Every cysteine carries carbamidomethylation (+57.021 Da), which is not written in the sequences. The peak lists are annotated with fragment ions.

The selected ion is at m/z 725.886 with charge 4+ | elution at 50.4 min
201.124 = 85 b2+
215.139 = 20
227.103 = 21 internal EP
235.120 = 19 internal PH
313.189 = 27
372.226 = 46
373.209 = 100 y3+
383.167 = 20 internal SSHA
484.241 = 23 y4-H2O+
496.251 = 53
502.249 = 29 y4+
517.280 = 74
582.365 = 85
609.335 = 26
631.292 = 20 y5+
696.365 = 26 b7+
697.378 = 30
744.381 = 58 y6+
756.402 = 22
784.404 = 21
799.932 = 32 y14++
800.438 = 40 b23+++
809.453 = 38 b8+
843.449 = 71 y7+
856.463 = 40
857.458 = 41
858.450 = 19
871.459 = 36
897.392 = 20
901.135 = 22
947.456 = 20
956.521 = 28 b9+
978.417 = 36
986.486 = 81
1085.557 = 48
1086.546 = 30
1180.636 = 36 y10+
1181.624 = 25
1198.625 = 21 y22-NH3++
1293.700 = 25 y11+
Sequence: SILSSHALFTSGTPHALHTVVLEEPEK
Match confidence: good, 90%
Also possible: n/a
Modifications: none | Monoisotopic mass: 2899.5080 Da | Explained intensity: 46% | Backbone bonds with an ion: 12 of 26 | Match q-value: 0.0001 | Measured neutral mass: 2899.515 Da | Order not shown by the fragments: S1-I2, L3-A7, T10-T13, P14-A16, H18-V20, P25-K27

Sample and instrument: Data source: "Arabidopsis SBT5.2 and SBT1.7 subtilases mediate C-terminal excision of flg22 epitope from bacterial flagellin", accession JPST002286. Sample conditions: organism: Arabidopsis thaliana; strain: Columbia; material: submerged culture medium; genotype: wild type; medium: B5 liquid medium with 1% sucrose; extract: Lys-C/trypsin digest. The protease used was trypsin. Data were collected with HCD fragmentation on Q Exactive.